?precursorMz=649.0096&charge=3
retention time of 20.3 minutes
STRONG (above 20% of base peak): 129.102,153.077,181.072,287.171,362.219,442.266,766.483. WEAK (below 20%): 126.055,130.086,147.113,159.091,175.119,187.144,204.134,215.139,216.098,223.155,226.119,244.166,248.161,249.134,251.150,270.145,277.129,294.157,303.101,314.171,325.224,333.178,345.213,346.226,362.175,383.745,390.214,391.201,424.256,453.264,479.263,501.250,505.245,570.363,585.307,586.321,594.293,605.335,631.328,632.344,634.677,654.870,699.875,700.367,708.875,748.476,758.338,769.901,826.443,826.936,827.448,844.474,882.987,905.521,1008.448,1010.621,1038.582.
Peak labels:
129.10 → y(1)-H2O+
130.09 → y(1)-NH3+
147.11 → y(1)+
153.08 → a(1)+
181.07 → b(1)+
248.16 → y(2)+
294.16 → b(2)+
325.22 → internal-KPV
345.21 → y(3)+
383.75 → y(7)++
424.26 → y(4)-H2O+
442.27 → y(4)+
570.36 → y(5)+
654.87 → y(12)++
748.48 → y(7)-H2O+
766.48 → y(7)+
769.90 → y(14)++
826.44 → y(15)++
882.99 → y(16)++
Best match: [+43.0058]-HLLDDNGQDKPVKPPTK (confidence 99%)
Chemical formula: C84H137N25O28; Calculated monoisotopic mass: 1944.0065 Da; Error: +0.2 ppm; Share of listed intensity explained: 46%; Protein match: Calpastatin (CAST, P20810)

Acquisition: Sampled organism(s): Homo sapiens. The digestion used trypsin. Fragmentation method: HCD.